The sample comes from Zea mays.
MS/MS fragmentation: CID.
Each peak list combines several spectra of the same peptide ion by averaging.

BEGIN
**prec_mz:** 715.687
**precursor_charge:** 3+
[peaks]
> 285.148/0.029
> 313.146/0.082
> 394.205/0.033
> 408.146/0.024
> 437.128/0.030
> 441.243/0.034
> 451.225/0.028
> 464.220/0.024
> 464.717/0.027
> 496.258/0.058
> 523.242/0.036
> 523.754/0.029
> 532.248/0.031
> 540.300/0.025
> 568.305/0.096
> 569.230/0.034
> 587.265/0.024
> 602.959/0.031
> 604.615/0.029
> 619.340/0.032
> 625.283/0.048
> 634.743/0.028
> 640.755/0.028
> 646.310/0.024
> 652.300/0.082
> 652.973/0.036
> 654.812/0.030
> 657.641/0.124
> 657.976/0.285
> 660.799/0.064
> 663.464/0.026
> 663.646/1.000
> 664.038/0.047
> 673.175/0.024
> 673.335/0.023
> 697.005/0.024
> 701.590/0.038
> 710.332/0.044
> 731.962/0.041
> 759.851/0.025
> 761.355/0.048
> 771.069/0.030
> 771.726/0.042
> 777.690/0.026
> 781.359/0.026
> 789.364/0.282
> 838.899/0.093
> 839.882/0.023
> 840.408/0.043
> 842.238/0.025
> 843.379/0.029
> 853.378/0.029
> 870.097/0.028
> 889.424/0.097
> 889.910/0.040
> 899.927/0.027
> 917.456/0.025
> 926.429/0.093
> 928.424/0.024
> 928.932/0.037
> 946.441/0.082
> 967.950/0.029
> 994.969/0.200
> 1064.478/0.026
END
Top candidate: GVPNTVGTVAGEHPFGEHPSR - high, 99%
Modifications: none | Monoisotopic mass: 2144.0399 Da
Ion assignments: y4+ 496.258, y8+ 926.429, y9++ 532.248, y12++ 660.799, y13++ 710.332, y15++ 789.364, y16++ 838.899, y17++ 889.424, y18++ 946.441, y19++ 994.969, y19+++ 663.646, b6+ 568.305, y9-H2O++ 523.242, b5-H2O+ 451.225, a6+ 540.300, int(PNT) 313.146, y17++ isotope 889.910